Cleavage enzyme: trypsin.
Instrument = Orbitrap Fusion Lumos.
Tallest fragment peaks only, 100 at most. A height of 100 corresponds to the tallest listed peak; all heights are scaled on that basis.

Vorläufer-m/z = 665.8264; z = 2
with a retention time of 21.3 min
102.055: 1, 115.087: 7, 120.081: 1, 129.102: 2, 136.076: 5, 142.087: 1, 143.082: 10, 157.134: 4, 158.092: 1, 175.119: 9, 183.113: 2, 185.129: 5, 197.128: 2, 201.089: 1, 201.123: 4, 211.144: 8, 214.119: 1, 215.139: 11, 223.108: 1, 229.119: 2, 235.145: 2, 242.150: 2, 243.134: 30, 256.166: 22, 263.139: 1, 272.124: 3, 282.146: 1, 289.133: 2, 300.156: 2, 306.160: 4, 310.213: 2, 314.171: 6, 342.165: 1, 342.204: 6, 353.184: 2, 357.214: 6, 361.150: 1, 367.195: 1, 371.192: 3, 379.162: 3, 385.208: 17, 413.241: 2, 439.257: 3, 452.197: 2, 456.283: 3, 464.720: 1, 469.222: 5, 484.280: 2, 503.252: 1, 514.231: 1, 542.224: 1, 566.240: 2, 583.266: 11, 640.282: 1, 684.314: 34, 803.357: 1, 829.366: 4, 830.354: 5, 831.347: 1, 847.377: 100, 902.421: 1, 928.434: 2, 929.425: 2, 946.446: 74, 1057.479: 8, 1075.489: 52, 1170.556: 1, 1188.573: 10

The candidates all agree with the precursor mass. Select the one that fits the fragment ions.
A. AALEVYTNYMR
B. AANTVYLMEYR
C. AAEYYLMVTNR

Answer: A
The b and y ion matches total 13 for A, 3 for B and 4 for C.

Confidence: confident, 99%
Labelled peaks: 102.055 Imm-E, 115.087 a2, 136.076 Imm-Y, 143.082 b2, 157.134 int AL-CO, 158.092 y1-NH3, 175.119 y1, 185.129 int AL, 201.123 int EV-CO, 215.139 int LE-CO, 229.119 int EV, 235.145 int VY-CO, 243.134 int LE, 256.166 b3, 263.139 int VY, 289.133 y2-NH3, 306.160 y2, 314.171 int ALE, 342.204 int LEV, 357.214 a4, 361.150 int YTN-H2O, 367.195 b4-H2O, 379.162 int YTN, 385.208 b4, 413.241 int ALEV, 452.197 y3-NH3, 456.283 a5, 464.720 y7-H2O^2, 469.222 y3, 484.280 b5, 542.224 int YTNY, 566.240 y4-NH3, 583.266 y4, 684.314 y5, 829.366 y6-H2O, 830.354 y6-NH3, 847.377 y6, 928.434 y7-H2O, 929.425 y7-NH3, 946.446 y7, 1057.479 y8-H2O, 1075.489 y8, 1170.556 y9-H2O, 1188.573 y9